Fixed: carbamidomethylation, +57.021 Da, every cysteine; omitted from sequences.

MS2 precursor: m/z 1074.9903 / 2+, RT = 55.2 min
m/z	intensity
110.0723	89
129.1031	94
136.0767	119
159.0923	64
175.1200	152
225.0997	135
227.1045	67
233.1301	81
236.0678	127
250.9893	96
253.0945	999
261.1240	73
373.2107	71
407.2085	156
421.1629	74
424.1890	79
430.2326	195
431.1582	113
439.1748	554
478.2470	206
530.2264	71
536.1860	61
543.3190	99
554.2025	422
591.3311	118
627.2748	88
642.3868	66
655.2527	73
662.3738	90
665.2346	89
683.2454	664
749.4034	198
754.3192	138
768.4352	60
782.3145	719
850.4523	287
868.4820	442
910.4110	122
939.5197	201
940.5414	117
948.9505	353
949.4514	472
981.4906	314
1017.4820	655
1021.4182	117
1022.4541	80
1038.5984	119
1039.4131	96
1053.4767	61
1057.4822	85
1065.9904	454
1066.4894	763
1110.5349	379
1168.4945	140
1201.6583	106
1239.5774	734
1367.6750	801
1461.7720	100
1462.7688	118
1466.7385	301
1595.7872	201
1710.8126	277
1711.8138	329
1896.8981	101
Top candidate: DHWDEVKEEMTSALATMR
Probability correct: 0.99
Elemental formula: C90H141N25O32S2 | Monoisotopic mass: 2147.9616 Da | Error: +2.1 ppm | Matched intensity: 80% | Backbone bonds with an ion: 16 of 17 | Protein match: MAP kinase-activated protein kinase 3 (MAPKAPK3, Q16644) | Protein positions: 326-343 | Organism: Homo sapiens | Observed mass: 2147.966 Da | Residues the ladder does not order: T16-M17
Matched peaks: 110.0723 H immonium, 159.0923 W immonium, 175.1200 y1, 225.0997 a2, 253.0945 b2, 373.2107 int. TSAL, 407.2085 y3, 421.1629 b3-H2O, 431.1582 int. WDE, 439.1748 b3, 478.2470 y4, 530.2264 int. WDEV, 554.2025 b4, 591.3311 y5, 655.2527 a5, 662.3738 y6, 665.2346 b5-H2O, 683.2454 b5, 749.4034 y7, 754.3192 a6, 782.3145 b6, 850.4523 y8, 910.4110 b7, 948.9505 y16(2+), 949.4514 y16(2+) M+1, 981.4906 y9, 1017.4820 y17(2+), 1065.9904 precursor-H2O(2+), 1066.4894 precursor-NH3(2+), 1110.5349 y10, 1168.4945 b9, 1239.5774 y11, 1367.6750 y12, 1466.7385 y13, 1595.7872 y14, 1710.8126 y15, 1711.8138 y15 M+1, 1896.8981 y16

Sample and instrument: Biological source: Homo sapiens. Protease used: trypsin. Dissociation method: HCD.